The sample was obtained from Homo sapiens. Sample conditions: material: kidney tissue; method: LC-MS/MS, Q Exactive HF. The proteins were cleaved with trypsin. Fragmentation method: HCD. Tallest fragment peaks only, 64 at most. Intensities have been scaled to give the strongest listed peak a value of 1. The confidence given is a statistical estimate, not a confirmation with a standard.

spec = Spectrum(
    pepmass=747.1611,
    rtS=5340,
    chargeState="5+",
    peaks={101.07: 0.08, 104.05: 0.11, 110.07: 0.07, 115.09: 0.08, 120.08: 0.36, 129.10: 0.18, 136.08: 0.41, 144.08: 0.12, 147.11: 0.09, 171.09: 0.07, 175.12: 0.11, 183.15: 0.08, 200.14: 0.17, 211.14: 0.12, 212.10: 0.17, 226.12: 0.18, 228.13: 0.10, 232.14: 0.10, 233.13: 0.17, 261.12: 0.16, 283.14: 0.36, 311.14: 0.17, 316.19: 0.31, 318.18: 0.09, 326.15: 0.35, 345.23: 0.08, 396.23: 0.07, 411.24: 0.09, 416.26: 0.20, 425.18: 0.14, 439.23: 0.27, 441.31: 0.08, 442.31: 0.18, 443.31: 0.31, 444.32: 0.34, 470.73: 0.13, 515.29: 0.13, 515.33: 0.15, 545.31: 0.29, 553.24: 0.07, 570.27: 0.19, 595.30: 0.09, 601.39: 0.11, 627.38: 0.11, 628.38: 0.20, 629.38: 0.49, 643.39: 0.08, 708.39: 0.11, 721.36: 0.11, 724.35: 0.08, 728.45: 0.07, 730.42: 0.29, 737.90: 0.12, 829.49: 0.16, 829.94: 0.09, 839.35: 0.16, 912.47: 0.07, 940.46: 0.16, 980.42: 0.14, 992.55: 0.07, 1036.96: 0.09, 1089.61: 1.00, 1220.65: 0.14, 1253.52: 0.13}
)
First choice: YFNPTGAHASGC(cam)IGEDPQGIPNNLMPYVSQVAIGR picked at isotope +1
Confidence in the match: 90%
Modified residues: carbamidomethylation on C12
Molecular formula: C163H248N46O51S2
Monoisotopic mass: 3729.7668 Da
Share of listed intensity explained: 62%
Cleavages seen: 16 of 34
From protein: UDP-glucose 4-epimerase (GALE, Q14376)
Residues: 185-219
Observed mass: 3730.769 Da (M+1 peak)
Residues whose order the peaks leave open: Y1-F2, P4-D16, P17-G19, P21-L24
Fragment annotation:
imm. Q	101.07
imm. M	104.05
imm. H	110.07
imm. F	120.08
imm. Y	136.08
y1	175.12
IP-CO internal	183.15
NL-CO internal	200.14
IP internal	211.14
NP internal	212.10
PQ internal	226.12
NL internal	228.13
y2	232.14
PY-CO internal	233.13
PY internal	261.12
a2	283.14
b2	311.14
PNN internal	326.15
y3	345.23
PQGI internal	396.23
y4	416.26
b3	425.18
IPNN internal	439.23
y5	515.33
y10++	545.31
PNNLM internal	570.27
y6	643.39
y7	730.42
y8	829.49
y15++	829.94
b16++	839.35
b19++	980.42
y9	992.55
b20++	1036.96
y10	1089.61
y11	1220.65